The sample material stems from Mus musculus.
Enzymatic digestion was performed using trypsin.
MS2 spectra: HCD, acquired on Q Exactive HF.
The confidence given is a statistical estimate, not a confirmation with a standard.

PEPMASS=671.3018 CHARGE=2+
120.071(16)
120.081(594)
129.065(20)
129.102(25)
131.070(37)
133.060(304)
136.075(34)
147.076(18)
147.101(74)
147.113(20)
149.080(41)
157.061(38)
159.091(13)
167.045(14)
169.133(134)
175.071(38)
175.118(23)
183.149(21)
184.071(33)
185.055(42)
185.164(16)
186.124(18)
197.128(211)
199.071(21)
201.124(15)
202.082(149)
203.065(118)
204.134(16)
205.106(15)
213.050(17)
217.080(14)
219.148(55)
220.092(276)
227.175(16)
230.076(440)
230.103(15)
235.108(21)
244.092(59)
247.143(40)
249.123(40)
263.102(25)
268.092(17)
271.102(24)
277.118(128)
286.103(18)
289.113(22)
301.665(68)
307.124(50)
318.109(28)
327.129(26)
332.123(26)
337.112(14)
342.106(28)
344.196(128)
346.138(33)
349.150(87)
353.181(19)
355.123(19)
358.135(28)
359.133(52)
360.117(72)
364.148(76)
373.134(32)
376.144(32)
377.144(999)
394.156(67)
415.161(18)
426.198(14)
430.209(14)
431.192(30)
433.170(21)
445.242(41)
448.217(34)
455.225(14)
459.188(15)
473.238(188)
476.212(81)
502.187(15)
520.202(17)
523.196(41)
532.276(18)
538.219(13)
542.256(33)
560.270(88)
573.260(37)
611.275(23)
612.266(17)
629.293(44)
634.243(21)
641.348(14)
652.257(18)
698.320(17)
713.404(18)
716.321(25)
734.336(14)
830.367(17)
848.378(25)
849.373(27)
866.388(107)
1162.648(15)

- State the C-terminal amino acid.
  That is asparagine (N).

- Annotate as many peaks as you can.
  y1 at 133.060, y2 at 220.092, y3 at 307.124, y4 at 394.156, y5 at 523.196, y8 at 866.388, b2 at 230.076, b3 at 377.144, b4 at 476.212, b5 at 573.260, y2-NH3 at 203.065, y3-H2O at 289.113, y4-H2O at 376.144, y6-H2O at 652.257, y8-H2O at 848.378, b2-NH3 at 213.050, b3-H2O at 359.133, b3-NH3 at 360.117, b4-NH3 at 459.188, a2 at 202.082, a3 at 349.150, a4 at 448.217, internal SS-CO at 147.076, internal SS-H2O at 157.061, internal VP-CO at 169.133, internal SS at 175.071, internal VP at 197.128, internal ES-H2O at 199.071, internal ES at 217.080, internal FV-CO at 219.148, internal DF-CO at 235.108, internal FV at 247.143, internal FE-CO at 249.123, internal DF at 263.102, internal FE at 277.118, internal FVP at 344.196, internal FES-H2O at 346.138, internal FES at 364.148, internal PVFE at 473.238, internal PVFES at 560.270, Imm-F at 120.081, y8-H2O+i at 849.373

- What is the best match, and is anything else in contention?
  NDFVPVFESSSN (confidence 0.99)

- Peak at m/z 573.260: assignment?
  The ion b5 accounts for m/z 573.260: the first 5 residues (NDFVP), charge 1+.

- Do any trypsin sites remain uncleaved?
  No site was missed.

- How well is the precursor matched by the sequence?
  The computed m/z is 671.3015; the error is therefore +0.4 ppm.

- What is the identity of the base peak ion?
  Ion b3 is the peak at m/z 377.144: the first 3 residues (NDF), charge 1+.